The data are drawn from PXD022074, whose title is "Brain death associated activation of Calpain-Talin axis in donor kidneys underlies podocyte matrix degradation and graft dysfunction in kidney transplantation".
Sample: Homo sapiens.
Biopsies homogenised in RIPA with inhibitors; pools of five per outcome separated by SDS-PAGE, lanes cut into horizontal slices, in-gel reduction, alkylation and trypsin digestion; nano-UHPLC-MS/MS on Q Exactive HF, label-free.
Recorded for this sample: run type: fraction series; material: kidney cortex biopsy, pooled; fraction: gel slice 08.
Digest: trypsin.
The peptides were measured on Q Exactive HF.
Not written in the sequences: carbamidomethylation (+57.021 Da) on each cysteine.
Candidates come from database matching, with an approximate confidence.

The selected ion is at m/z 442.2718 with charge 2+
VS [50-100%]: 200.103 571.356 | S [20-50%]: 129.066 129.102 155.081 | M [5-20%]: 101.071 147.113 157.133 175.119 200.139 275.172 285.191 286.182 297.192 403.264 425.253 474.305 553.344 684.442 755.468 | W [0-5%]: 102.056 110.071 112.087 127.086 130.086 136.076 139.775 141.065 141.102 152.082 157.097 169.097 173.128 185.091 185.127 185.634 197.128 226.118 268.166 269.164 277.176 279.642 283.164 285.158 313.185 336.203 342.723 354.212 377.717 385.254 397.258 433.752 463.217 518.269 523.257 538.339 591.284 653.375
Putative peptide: GAAIPAKGAK 99%
Theoretical neutral mass: 882.5287 Da
Error: +0.4 ppm
Matched intensity: 82%
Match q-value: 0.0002
Protein match: Nucleolin (NCL, P19338)
Taxon: Homo sapiens
Assigned peaks:
y6: 571.356
b3: 200.103
y1-H2O: 129.102
b2: 129.066
AI-CO internal: 157.133
y6++: 286.182
y3: 275.172
a4: 285.191
a2: 101.071
PAK internal: 297.192
y4: 403.264
PAKGA internal: 425.253
y8: 755.468
y1: 147.113
y7: 684.442
y2-H2O: 200.139
y5: 474.305
precursor-NH3++: 433.752
y1-NH3: 130.086
PA-CO internal: 141.102
PAKG internal: 354.212
PA internal: 169.097
y7++: 342.723
b4: 313.185
y4-H2O: 385.254
AI internal: 185.127